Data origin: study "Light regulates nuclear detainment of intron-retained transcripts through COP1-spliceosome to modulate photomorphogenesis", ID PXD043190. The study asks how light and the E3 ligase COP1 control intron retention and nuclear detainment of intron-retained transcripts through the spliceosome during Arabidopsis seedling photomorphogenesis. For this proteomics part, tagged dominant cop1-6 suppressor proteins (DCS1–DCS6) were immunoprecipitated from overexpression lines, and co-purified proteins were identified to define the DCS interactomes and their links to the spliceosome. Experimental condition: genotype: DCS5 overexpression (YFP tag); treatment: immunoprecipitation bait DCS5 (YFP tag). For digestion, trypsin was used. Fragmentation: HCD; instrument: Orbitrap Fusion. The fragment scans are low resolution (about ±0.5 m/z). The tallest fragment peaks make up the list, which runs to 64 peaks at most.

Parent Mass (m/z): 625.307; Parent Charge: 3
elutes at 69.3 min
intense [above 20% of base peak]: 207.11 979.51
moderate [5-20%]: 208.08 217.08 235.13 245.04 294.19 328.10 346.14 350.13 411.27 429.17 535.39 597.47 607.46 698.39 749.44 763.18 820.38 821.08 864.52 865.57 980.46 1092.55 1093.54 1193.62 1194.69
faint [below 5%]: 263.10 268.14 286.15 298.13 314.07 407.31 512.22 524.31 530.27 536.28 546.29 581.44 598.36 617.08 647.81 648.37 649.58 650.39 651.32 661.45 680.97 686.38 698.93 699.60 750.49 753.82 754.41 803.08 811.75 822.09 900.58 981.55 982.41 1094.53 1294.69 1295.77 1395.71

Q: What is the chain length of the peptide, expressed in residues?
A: 16 residues in total.

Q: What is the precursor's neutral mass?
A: 1872.899 Da. Working: subtract the proton mass 1.00728 from the m/z, then multiply by 3.

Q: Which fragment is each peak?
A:
m/z 294.19: y2
m/z 407.31: y3
m/z 535.39: y4
m/z 268.14: y4^2
m/z 650.39: y5
m/z 749.44: y6
m/z 864.52: y7
m/z 979.51: y8
m/z 1092.55: y9
m/z 1193.62: y10
m/z 597.47: y10^2
m/z 1294.69: y11
m/z 647.81: y11^2
m/z 1395.71: y12
m/z 698.39: y12^2
m/z 820.38: y14^2
m/z 235.13: b2
m/z 350.13: b3
m/z 217.08: b2-H2O
m/z 207.11: a2
m/z 750.49: y6 iso1
m/z 980.46: y8 iso1
m/z 1194.69: y10 iso1
m/z 1295.77: y11 iso1

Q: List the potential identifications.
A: SFDETTTLDDVDKLFK, 99%

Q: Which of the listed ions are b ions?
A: b2 and b3.

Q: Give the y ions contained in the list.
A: y2, y3, y4, y5, y6, y7, y8, y9, y10, y11, y12 and y14.